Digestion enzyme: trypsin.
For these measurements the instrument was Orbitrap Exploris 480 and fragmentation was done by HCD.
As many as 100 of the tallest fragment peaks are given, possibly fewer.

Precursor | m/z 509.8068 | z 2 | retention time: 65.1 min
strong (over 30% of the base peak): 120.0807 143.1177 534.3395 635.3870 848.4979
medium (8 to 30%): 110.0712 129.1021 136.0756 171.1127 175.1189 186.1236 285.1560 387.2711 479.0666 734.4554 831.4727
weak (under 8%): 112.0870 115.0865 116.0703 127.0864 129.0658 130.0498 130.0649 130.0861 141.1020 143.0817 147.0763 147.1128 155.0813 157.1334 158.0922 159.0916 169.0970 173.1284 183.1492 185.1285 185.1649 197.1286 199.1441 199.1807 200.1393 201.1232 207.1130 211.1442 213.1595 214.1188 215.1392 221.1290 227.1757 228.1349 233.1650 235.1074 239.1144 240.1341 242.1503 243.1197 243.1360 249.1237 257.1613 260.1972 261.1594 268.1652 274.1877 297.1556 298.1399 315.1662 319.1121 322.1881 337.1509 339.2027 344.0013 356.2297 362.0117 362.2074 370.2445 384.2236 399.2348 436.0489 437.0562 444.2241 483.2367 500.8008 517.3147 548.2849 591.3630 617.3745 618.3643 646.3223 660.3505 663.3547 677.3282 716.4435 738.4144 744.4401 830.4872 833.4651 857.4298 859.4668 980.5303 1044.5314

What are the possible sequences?
GLNVTFLVR (very high, 99%)

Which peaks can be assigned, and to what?
635.3870 [y5] | 143.1177 [a2] | 848.4979 [y7] | 120.0807 [imm. F] | 534.3395 [y4] | 734.4554 [y6] | 171.1127 [b2] | 175.1189 [y1] | 186.1236 [internal NV-28] | 285.1560 [b3] | 831.4727 [y7-17] | 387.2711 [y3] | 257.1613 [a3] | 214.1188 [internal NV] | 274.1877 [y2] | 249.1237 [internal TF] | 362.2074 [internal TFL] | 370.2445 [y3-17] | 356.2297 [a4] | 261.1594 [internal FL] | 201.1232 [internal VT] | 185.1649 [internal LV-28] | 228.1349 [internal LN] | 158.0922 [y1-17] | 213.1595 [internal LV] | 500.8008 [precursor-18(2+)] | 830.4872 [y7-18] | 315.1662 [internal NVT] | 173.1284 [internal VT-28] | 112.0870 [imm. R-17] | 618.3643 [y5-17] | 384.2236 [b4] | 221.1290 [internal TF-28] | 297.1556 [internal NVT-18] | 517.3147 [y4-17] | 716.4435 [y6-18] | 200.1393 [internal LN-28] | 617.3745 [y5-18] | 233.1650 [internal FL-28]

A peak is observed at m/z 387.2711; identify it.
The peak at m/z 387.2711 belongs to y3, i.e. the last 3 residues (LVR), charge 1+.